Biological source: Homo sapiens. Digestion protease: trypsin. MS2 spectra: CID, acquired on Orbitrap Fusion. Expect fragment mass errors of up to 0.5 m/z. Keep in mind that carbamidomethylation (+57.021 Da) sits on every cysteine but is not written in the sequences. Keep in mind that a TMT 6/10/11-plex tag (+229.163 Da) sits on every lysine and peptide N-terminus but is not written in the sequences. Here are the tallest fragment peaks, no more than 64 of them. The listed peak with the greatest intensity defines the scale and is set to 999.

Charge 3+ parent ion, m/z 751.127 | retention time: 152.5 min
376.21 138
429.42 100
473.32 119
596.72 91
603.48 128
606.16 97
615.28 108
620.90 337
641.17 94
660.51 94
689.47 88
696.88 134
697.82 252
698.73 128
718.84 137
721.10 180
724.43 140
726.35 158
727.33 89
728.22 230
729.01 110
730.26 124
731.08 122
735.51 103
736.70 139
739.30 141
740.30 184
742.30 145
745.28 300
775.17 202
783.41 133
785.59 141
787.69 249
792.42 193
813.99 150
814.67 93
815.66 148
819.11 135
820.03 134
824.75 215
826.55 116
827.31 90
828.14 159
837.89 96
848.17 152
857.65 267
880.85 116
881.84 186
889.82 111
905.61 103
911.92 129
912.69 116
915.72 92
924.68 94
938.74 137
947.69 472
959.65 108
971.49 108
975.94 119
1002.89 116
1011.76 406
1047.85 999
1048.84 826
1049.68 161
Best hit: QAWLENIRPVLVINK - 99%
Modifications: only the fixed ones; Molecular formula: C99[13C]8H177N25[15N]2O25; Theoretical neutral mass: 2250.3618 Da; Share of listed intensity explained: 27%; Bond coverage: 10 of 14; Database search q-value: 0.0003; Protein: Elongation factor-like GTPase 1 (EFL1, Q7Z2Z2); Position in protein: 133-147
Labelled peaks: 376.21 (y1), 429.42 (b2), 603.48 (y3), 615.28 (b3), 620.90 (b8++), 641.17 (y9++), 745.28 (prec-H2O+++), 815.66 (y5), 819.11 (y12++), 857.65 (b5), 881.84 (b13++), 938.74 (b14++ or y14-H2O++), 947.69 (y14++), 971.49 (b6), 1011.76 (y7)